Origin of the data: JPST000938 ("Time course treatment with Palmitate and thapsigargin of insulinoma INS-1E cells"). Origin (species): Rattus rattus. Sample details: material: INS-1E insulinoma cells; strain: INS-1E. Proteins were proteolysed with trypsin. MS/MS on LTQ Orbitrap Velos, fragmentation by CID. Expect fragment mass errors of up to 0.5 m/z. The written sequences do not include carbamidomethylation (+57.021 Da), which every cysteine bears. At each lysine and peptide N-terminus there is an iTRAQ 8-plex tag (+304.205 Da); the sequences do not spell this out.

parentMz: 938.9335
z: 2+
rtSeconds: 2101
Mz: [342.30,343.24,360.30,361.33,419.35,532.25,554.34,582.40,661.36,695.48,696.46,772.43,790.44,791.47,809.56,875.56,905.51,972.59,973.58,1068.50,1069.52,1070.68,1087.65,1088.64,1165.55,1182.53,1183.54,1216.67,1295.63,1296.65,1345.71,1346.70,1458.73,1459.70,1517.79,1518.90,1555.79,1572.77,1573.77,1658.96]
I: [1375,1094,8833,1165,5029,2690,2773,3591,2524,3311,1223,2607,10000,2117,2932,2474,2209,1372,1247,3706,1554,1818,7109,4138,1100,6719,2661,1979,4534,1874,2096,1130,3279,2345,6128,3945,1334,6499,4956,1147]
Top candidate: NYLNYDEEGDQGR
ID confidence: firm
PTMs: only the fixed ones | Elemental formula: C72[13C]7H117N22[15N]O30 | Monoisotopic mass: 1875.8542 Da | Intensity explained: 84% | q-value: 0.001 | Precursor neutral mass: 1875.852 Da | Residues whose order the peaks leave open: G9-D10, Q11-R13
Fragment matches: 360.30 [y3] | 532.25 [y5] | 661.36 [y6] | 790.44 [y7] | 905.51 [y8] | 1068.50 [y9] | 1182.53 [y10] | 1295.63 [y11] | 1458.73 [y12] | 419.35 [b1] | 582.40 [b2] | 695.48 [b3] | 809.56 [b4] | 972.59 [b5] | 1087.65 [b6] | 1216.67 [b7] | 1345.71 [b8] | 1517.79 [b10] | 342.30 [y3-H2O] | 772.43 [y7-H2O] | 1165.55 [y10-NH3] | 1070.68 [b6-NH3] | 554.34 [a2] | 361.33 [y3 isotope] | 696.46 [b3 isotope] | 1069.52 [y9 isotope] | 1088.64 [b6 isotope] | 1183.54 [y10 isotope] | 1296.65 [y11 isotope] | 1346.70 [b8 isotope] | 1459.70 [y12 isotope] | 1518.90 [b10 isotope]